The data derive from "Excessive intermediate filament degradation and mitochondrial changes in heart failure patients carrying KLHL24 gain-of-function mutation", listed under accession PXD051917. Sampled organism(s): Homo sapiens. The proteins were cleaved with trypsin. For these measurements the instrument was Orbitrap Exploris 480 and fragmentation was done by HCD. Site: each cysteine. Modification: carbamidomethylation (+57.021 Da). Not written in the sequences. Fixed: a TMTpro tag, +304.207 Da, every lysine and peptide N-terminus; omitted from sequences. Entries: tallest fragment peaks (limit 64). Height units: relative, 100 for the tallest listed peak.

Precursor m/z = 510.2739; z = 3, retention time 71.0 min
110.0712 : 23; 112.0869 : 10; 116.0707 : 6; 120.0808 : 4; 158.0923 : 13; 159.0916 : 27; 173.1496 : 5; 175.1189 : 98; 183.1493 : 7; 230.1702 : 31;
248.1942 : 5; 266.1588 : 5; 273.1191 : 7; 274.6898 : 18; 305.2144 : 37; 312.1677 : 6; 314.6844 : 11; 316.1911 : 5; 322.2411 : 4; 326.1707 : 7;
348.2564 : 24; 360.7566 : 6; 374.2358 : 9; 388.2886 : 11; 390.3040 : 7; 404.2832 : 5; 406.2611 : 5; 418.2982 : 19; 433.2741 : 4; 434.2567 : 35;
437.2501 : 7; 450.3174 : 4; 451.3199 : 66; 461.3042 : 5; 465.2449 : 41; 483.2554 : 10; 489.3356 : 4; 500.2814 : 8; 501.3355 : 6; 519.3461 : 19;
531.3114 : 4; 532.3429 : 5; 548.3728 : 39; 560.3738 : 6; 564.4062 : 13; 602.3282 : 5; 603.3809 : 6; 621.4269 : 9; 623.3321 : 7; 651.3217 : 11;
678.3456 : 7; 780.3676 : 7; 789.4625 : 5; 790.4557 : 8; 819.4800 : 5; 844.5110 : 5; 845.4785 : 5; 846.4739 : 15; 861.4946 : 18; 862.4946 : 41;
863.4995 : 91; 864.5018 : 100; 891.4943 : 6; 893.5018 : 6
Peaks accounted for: 451.32 y(1) +K, 548.37 y(2) +P, 274.69 y(2)^2, 465.24 b(1) +C, 651.32 b(2) +W, 780.37 b(3) +E, 437.25 a(1), 623.33 a(2), 159.09 imm. W, 305.21 tag ion
Rank 1: CWESNPK (strong, 85%)
PTMs: only the fixed ones
Molecular formula: C55[13C]14H107N13[15N]4O19S
Monoisotopic mass: 1527.8001 Da
Error: -0.1 ppm
Cleavages seen: 5 of 6
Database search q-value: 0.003
Taxon: Homo sapiens
Order not fixed by the main ion series: S4-N5